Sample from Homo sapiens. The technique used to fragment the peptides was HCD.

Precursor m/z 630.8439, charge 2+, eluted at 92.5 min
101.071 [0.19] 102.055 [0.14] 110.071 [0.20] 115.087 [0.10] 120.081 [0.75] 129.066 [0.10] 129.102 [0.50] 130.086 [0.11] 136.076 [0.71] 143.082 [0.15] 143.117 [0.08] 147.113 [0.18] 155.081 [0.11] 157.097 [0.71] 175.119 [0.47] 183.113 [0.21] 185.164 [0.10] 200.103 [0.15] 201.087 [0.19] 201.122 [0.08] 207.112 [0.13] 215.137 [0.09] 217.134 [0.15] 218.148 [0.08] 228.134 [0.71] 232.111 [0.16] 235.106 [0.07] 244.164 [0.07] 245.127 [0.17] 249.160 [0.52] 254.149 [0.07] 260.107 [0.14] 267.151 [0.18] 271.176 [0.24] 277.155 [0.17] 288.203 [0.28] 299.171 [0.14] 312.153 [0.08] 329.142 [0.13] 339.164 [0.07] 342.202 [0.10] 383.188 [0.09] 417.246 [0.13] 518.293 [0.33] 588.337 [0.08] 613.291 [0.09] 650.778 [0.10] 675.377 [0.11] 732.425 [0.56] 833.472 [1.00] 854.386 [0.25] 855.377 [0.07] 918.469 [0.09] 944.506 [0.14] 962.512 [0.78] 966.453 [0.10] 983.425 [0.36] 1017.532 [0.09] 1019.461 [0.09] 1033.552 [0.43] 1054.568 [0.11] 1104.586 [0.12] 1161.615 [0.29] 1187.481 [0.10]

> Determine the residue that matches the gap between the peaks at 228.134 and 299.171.
Gap 71.037: alanine (A), residue mass 71.037.

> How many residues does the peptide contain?
A total of 12 residues.

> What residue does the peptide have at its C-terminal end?
It is arginine (R).

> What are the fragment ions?
175.119 (y1), 288.203 (y2), 417.246 (y3), 518.293 (y4), 732.425 (y6), 833.472 (y7), 962.512 (y8), 1033.552 (y9), 1104.586 (y10), 1161.615 (y11), 157.097 (b2), 228.134 (b3), 299.171 (b4), 271.176 (y2-NH3), 944.506 (y8-H2O), 129.102 (a2), 101.071 (internal GA-CO), 115.087 (internal AA-CO), 129.066 (internal GA), 143.082 (internal AA), 200.103 (internal GAA), 201.087 (internal AE), 215.137 (internal TL), 102.055 (Imm-E)

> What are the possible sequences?
1. VGAAETTLTELR	near certain, 99%